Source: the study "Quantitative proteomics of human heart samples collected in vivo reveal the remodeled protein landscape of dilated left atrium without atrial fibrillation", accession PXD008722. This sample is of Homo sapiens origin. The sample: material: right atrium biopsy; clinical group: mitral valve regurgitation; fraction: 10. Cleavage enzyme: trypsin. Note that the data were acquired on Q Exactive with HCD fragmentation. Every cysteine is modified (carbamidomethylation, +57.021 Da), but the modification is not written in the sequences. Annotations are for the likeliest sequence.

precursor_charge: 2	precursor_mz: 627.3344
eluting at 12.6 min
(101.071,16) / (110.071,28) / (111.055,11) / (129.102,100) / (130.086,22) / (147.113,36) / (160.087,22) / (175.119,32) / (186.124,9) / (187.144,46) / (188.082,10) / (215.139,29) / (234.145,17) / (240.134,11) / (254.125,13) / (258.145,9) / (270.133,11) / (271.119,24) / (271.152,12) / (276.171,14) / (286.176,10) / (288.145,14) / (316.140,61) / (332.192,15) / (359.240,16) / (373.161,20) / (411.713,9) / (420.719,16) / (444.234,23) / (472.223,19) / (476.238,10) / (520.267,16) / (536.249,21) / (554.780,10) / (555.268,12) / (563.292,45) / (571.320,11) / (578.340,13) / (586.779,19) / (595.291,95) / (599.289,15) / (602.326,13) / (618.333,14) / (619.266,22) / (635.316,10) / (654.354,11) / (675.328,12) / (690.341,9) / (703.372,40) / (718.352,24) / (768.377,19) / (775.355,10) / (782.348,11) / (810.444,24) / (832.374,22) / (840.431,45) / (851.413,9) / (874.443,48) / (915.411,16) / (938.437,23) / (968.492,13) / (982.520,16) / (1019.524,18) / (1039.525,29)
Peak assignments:
y1 +R	175.119
y3 +IA	359.240
y5 +QD	602.326
y6 +T	703.372
y7 +H	840.431
y7++	420.719
y8 +Q	968.492
y9 +A	1039.525
y9++	520.267
b2 +TL	215.139
b3 +A	286.176
y7-H2O++	411.713
y8-NH3++	476.238
b6-NH3	635.316
a2	187.144
precursor-H2O++	618.333
immonium Q	101.071
immonium H	110.071
Ranking:
1. TLAQHTQDIAR (confidence 99%)
Mods: none
Elemental formula: C52H88N18O18
Theoretical neutral mass: 1252.6524 Da
Species: Homo sapiens
Order not shown by the fragments: T1-L2, Q7-D8, I9-A10